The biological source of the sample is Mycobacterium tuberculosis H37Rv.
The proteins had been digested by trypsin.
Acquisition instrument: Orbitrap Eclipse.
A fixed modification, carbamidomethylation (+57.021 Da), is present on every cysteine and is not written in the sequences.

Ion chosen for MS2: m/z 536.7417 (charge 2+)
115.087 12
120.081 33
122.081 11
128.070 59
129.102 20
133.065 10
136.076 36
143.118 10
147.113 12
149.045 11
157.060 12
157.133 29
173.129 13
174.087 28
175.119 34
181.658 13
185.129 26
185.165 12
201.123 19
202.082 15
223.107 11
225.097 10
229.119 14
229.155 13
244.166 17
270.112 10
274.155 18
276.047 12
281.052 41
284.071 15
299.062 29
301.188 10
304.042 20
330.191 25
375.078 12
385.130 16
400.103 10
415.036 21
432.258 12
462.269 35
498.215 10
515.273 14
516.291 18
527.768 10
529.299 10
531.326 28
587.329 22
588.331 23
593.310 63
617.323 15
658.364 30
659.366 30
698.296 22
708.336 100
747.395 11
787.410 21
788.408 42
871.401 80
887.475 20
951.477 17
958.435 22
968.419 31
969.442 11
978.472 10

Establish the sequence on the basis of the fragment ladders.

The precursor, m/z 536.7417 with charge state 2+, has neutral mass 1071.469 Da.

y series, read from the C-terminus, beginning at water plus a proton (19.018):
y1 175.119: +156.101 = R
y 462.269: +287.150 = maybe M + R; order not shown
y 593.310: +131.041 = M
y 708.336: +115.026 = D
y 871.401: +163.065 = Y
y 958.435: +87.034 = S
Delta (MH+ - last y): 114.04 = N

Putting the steps together: NSYDM[gap 287.150]R. This is not a full sequence.

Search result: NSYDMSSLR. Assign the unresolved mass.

- SSL: calculated 287.148, observed 287.150
Its calculated mass is 1071.466 Da, and the precursor gives 1071.469.

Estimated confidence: 99%
Assigned peaks: 136.076 Imm-Y, 174.087 a2, 175.119 y1, 202.082 b2, 462.269 y4, 593.310 y5, 708.336 y6, 871.401 y7, 958.435 y8
Looks chimeric with: ALVEAAGGQVR (2+, m/z 535.80): 185.129 b2, 516.291 y5, 587.329 y6, 658.364 y7, 787.410 y8